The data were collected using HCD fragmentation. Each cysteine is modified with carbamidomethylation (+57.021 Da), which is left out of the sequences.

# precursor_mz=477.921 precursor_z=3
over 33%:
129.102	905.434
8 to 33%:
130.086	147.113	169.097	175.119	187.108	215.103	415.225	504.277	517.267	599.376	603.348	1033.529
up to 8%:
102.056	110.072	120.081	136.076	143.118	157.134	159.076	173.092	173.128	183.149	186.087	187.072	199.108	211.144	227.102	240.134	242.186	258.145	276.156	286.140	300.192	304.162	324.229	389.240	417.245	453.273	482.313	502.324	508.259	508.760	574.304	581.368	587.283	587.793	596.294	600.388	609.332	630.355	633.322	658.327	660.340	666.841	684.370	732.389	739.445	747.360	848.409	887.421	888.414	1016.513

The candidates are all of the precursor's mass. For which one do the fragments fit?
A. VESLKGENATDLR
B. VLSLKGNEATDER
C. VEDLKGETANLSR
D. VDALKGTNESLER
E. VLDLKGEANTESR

VDALKGTNESLER, option D. The b and y ion matches total 3 for A, 4 for B, 2 for C, 15 for D and 2 for E.

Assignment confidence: very high, 99%
Annotated peaks:
ion	m/z
imm. E	102.056
y1	175.119
a2	187.108
b2	215.103
a3	258.145
b3	286.140
y2	304.162
y3	417.245
y4	504.277
b10(2+)	508.259
y9(2+)	517.267
y11(2+)	609.332
y5	633.322
y12-NH3(2+)	658.327
y12(2+)	666.841
y6	747.360
y7	848.409
y8-H2O	887.421
y8-NH3	888.414
y8	905.434
y9	1033.529